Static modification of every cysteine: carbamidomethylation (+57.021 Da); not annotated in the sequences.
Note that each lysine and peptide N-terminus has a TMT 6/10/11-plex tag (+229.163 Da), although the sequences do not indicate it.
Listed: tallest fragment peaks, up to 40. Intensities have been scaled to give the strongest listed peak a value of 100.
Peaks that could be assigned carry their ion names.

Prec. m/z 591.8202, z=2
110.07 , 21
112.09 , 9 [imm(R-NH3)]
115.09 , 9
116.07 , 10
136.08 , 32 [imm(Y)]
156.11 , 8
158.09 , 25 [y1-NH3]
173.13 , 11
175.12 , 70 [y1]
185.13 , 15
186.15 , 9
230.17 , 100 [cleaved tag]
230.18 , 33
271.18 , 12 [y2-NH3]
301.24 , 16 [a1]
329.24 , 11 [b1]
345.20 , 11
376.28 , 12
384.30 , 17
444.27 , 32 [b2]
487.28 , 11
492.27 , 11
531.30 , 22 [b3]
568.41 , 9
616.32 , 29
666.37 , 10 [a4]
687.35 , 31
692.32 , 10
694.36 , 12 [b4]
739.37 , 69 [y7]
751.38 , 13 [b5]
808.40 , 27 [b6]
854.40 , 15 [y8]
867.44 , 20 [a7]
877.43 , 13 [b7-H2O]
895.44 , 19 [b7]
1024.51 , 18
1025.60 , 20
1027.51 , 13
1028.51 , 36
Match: VDSYGGSLR
How sure: high, 99%
Not ruled out: none found
Formula: C48[13C]4H84N13[15N]O17
Intensity explained: 61%
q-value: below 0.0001
Protein match: Basement membrane-specific heparan sulfate proteoglycan core protein (HSPG2, P98160)
Residues: 607-615
Taxon: Homo sapiens
Measured neutral mass: 1181.626 Da

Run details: Organism of origin: Homo sapiens. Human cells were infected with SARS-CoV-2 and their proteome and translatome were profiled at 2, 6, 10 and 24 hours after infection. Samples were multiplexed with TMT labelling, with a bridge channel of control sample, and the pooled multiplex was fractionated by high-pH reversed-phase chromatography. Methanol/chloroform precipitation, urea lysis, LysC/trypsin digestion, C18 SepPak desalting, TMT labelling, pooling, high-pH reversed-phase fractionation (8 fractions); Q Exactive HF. Sample details: run type: fraction series; material: cells; fraction: 2. Digested with trypsin. The fragmentation method was HCD, and the measurements were made on Q Exactive HF.